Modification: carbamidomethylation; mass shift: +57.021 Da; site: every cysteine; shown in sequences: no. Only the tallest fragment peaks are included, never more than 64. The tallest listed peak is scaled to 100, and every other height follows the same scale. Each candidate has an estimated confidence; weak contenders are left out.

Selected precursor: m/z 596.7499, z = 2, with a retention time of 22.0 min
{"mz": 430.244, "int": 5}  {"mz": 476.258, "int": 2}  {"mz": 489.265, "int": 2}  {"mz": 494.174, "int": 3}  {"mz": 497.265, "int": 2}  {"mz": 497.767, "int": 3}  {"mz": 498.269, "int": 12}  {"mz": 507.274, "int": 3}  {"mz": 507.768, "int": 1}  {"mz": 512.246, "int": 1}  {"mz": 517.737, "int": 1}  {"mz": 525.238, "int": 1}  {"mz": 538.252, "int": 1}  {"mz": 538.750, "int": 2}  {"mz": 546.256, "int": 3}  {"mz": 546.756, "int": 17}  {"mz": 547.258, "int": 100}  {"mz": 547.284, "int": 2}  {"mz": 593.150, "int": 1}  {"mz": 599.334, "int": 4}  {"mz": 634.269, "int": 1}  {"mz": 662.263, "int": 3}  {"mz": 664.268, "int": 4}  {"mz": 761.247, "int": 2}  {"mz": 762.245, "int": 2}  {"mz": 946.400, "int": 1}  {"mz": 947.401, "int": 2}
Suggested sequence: AS(ph)AAHQDWAR - leaning, 65%
Ion assignments:
y4+ 547.258
b7+ 761.247
y9-H3PO4++ 512.246

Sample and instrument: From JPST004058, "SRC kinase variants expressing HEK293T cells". The analysed material came from Homo sapiens. Experimental condition: strain: HEK293T; material: cell lysate; extract: TiO2 phosphopeptide enrichment. The sample was digested using trypsin.